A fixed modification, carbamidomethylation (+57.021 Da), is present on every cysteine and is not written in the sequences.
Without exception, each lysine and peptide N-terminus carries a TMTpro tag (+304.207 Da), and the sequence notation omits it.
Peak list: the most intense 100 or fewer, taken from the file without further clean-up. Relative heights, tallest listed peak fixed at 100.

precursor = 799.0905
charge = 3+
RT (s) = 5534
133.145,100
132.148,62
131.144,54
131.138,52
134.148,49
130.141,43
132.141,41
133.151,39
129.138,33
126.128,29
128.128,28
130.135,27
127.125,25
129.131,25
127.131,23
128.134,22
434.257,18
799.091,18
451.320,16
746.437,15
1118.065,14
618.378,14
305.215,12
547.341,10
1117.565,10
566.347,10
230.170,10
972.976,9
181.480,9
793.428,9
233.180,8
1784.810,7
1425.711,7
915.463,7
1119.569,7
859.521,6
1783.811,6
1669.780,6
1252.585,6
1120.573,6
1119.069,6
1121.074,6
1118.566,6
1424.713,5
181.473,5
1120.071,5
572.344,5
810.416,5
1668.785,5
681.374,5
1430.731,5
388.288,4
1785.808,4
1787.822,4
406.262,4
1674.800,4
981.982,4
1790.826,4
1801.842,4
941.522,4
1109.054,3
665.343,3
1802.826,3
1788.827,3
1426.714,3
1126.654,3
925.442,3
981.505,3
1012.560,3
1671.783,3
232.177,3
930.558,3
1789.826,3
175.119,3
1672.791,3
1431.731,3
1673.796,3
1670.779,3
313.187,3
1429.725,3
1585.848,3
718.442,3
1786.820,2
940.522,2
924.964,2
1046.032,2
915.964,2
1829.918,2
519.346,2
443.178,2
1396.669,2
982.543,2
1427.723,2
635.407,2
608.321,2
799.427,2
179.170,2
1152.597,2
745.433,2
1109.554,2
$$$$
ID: ELAQIAGRPTEDEDDK [confident, 99%]
Modified residues: only the fixed ones; Precursor error: -1.1 ppm; Matched intensity: 78%; Backbone bonds with an ion: 12 of 15; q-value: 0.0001; Source protein: Protein phosphatase 1G (Ppm1g, Q61074); Residues: 113-128; Measured neutral mass: 2394.250 Da; Stretches of unproven order: G7-R8, P9-E11
Matched peaks:
- 133.145: tag reporter
- 132.148: tag reporter
- 131.144: tag reporter
- 131.138: tag reporter
- 134.148: tag reporter
- 130.141: tag reporter
- 132.141: tag reporter
- 133.151: tag reporter
- 129.138: tag reporter
- 126.128: tag reporter
- 128.128: tag reporter
- 130.135: tag reporter
- 127.125: tag reporter
- 129.131: tag reporter
- 127.131: tag reporter
- 128.134: tag reporter
- 434.257: b1
- 799.091: precursor+++
- 451.320: y1
- 746.437: b4
- 618.378: b3
- 305.215: whole tag
- 547.341: b2
- 566.347: y2
- 972.976: b15++
- 793.428: b12++
- 915.463: b14++
- 859.521: b5
- 1252.585: y8
- 572.344: b8++
- 810.416: y4
- 681.374: y3
- 406.262: a1
- 1126.654: b8-NH3
- 925.442: y5
- 981.505: y15++
- 930.558: b6
- 313.187: internal-LAQ
- 1585.848: b12
- 718.442: a4
- 924.964: y14++
- 915.964: b14++ M+1
- 1829.918: b14
- 519.346: a2
- 443.178: internal-PTED
- 799.427: precursor+++ M+1

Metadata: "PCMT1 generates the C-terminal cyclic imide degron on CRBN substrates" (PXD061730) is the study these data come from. The study covers Homo sapiens and Mus musculus. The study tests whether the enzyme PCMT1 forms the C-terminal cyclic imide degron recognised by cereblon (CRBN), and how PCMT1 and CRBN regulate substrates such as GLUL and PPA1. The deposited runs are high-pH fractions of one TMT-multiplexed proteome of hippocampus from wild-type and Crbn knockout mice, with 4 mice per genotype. Digestion protease: trypsin. The mass spectrometer used was Orbitrap Eclipse, with HCD as the fragmentation method.